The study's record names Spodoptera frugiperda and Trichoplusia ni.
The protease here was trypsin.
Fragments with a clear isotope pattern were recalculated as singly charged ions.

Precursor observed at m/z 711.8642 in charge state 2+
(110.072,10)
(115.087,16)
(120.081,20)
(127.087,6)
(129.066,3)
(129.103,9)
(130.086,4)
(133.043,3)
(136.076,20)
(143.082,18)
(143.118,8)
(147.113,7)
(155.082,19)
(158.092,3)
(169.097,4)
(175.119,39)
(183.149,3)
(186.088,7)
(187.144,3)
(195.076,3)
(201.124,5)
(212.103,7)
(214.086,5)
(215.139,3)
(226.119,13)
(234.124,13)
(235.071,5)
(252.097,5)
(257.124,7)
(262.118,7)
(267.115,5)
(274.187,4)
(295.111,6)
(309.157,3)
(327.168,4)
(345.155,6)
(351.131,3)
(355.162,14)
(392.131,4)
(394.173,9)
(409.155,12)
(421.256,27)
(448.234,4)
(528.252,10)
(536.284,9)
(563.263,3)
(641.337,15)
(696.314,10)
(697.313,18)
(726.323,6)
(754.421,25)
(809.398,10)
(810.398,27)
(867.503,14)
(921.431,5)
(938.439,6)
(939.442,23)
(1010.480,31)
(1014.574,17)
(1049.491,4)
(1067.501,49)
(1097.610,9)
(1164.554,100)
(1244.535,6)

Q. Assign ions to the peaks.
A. y1 +R at 175.119; y4 +THD at 528.252; y5 +I at 641.337; y6 +I at 754.421; y7 +I at 867.503; y8 +F at 1014.574; b2 +NF at 262.118; b3 +M(+15.99) at 409.155; y1-NH3 at 158.092; y9-CH4SO at 1097.610; b3-CH4SO at 345.155; b3-NH3 at 392.131; a2 at 234.124; immonium H at 110.072; immonium F at 120.081

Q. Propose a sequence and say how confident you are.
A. {"NFM(+15.99)FIIITHDR": 0.99}

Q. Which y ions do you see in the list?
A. y1, y4, y5, y6, y7 and y8.

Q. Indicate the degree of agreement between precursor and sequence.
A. The m/z calculates to 711.8636, so the error is +0.9 ppm.

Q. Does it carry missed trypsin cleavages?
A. None were missed.

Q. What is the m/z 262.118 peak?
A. Ion: b2. m/z: 262.118. Corresponds to the first 2 residues (NF), charge 1+.